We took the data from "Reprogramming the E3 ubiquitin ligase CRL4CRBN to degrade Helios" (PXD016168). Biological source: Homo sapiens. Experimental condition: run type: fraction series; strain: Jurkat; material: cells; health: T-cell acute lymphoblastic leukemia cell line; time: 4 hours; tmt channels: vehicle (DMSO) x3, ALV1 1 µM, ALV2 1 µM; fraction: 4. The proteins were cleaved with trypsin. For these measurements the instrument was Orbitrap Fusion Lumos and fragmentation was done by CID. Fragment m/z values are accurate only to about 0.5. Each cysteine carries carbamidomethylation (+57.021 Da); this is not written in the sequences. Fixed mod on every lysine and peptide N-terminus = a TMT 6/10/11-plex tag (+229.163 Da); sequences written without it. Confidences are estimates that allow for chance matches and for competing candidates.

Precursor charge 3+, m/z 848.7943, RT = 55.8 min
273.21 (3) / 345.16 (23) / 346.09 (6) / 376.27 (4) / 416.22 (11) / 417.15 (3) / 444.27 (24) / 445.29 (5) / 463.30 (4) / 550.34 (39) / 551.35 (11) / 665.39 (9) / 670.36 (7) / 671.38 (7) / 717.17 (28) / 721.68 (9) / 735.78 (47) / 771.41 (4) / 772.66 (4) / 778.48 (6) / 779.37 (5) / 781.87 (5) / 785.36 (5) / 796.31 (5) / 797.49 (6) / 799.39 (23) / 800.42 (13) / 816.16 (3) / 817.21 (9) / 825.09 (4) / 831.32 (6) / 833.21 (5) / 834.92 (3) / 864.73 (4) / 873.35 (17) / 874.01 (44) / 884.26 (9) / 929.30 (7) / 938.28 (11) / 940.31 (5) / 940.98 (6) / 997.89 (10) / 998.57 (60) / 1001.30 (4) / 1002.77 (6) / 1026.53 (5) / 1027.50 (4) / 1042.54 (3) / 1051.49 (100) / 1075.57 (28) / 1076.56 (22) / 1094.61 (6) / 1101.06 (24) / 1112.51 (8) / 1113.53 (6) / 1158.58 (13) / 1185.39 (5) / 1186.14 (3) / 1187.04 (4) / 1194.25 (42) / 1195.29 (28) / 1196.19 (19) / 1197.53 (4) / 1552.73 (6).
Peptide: DVPEEPSEKPEALDSSK, 0.99
Modified residues: only the fixed ones; Elemental formula: C102[13C]12H185N22[15N]3O39; Calculated monoisotopic mass: 2543.3575 Da; Precursor error: +1.4 ppm; Matched intensity: 59%; Cleavages seen: 13 of 16; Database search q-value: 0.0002; From protein: Zinc finger FYVE domain-containing protein 26 (ZFYVE26, Q68DK2); Protein positions: 1874-1890; Protein's organism: Homo sapiens; Measured neutral mass: 2543.361 Da
Fragment matches:
m/z 345.16: b1
m/z 376.27: y1
m/z 416.22: a2
m/z 444.27: b2
m/z 463.30: y2
m/z 550.34: y3
m/z 551.35: y3 13C
m/z 665.39: y4
m/z 670.36: b4
m/z 717.17: y9²⁺
m/z 735.78: b9²⁺
m/z 771.41: a5
m/z 778.48: y5
m/z 799.39: b5
m/z 800.42: b5 13C
m/z 825.09: y11²⁺
m/z 873.35: y12²⁺
m/z 884.26: b12²⁺
m/z 938.28: y13²⁺
m/z 940.98: b13²⁺
m/z 997.89: b14²⁺
m/z 1002.77: y14²⁺
m/z 1051.49: y15²⁺
m/z 1075.57: y8
m/z 1076.56: y8 13C
m/z 1094.61: b8-H2O
m/z 1101.06: y16²⁺
m/z 1112.51: b8
m/z 1113.53: b8 13C